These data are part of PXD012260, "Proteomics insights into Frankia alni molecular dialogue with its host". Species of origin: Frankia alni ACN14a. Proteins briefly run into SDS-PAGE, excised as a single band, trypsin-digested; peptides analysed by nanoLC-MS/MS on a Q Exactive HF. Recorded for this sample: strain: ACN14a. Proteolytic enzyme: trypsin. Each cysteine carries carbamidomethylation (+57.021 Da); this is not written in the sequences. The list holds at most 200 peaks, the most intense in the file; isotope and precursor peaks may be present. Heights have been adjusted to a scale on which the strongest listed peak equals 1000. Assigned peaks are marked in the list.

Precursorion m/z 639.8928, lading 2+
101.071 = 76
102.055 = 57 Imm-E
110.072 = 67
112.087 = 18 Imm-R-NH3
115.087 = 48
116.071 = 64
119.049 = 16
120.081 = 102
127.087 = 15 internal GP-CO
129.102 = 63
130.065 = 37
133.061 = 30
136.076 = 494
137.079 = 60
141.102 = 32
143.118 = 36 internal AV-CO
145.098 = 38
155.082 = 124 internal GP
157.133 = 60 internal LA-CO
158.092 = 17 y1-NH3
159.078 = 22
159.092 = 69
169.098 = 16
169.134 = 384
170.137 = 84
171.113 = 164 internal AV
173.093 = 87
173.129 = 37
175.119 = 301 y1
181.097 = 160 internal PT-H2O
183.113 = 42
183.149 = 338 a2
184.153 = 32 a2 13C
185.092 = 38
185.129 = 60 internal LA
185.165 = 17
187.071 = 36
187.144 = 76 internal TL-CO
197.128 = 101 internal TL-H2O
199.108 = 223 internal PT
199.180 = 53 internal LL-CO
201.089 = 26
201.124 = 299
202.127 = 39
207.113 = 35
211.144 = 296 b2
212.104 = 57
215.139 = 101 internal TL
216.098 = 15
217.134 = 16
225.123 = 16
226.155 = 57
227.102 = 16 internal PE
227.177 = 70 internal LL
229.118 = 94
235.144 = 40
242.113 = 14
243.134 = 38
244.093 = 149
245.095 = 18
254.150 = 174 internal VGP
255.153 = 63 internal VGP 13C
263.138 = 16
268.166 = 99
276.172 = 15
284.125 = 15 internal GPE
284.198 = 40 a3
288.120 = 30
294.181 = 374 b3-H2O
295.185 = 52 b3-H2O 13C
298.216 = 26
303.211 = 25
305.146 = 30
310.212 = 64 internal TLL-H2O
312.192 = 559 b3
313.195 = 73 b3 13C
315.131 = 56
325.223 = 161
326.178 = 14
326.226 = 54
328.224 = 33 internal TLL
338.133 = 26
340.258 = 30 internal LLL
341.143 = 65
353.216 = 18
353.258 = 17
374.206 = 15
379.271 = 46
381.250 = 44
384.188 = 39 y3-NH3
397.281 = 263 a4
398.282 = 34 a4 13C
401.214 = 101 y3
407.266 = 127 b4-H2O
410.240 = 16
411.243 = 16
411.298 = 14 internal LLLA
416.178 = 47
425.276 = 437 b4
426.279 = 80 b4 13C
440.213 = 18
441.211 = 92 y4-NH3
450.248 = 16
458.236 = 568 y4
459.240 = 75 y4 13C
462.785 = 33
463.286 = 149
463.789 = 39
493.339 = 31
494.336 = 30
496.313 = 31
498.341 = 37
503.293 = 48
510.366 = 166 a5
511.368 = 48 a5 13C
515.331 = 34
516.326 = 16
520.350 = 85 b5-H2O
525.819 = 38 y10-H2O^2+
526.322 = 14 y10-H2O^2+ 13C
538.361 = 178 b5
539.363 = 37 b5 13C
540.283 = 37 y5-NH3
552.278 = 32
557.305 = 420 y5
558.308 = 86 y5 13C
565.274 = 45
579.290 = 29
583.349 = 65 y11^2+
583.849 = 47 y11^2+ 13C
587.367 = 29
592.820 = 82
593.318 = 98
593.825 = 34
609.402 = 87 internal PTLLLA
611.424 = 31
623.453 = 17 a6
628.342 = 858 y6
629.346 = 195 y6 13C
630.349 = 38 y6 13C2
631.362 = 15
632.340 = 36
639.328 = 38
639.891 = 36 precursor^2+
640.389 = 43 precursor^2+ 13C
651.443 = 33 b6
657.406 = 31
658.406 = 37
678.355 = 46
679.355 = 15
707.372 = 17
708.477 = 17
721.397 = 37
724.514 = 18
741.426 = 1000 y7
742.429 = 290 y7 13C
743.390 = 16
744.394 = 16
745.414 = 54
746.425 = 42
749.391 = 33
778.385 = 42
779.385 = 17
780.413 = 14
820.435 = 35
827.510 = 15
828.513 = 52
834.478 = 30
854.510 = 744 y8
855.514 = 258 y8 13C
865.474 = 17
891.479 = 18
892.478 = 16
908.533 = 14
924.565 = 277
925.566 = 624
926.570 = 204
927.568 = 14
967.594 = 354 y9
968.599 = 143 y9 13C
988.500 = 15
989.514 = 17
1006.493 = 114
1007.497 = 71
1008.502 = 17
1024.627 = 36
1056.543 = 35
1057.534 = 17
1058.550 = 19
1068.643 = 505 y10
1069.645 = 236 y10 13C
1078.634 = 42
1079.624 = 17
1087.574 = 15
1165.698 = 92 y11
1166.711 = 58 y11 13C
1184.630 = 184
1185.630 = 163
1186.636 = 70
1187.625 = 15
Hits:
1. LPTLLLAVGPER - 99%
Formula: C59H103N15O16
Precursor mass error: +0.3 ppm
Backbone bonds with an ion: 10 of 11
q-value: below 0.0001
Protein: Lysine--tRNA ligase (lysS, Q0RPT6)
Protein positions: 604-615
Species: Frankia alni
Neutral mass: 1277.771 Da
Order taken from the database: P10-E11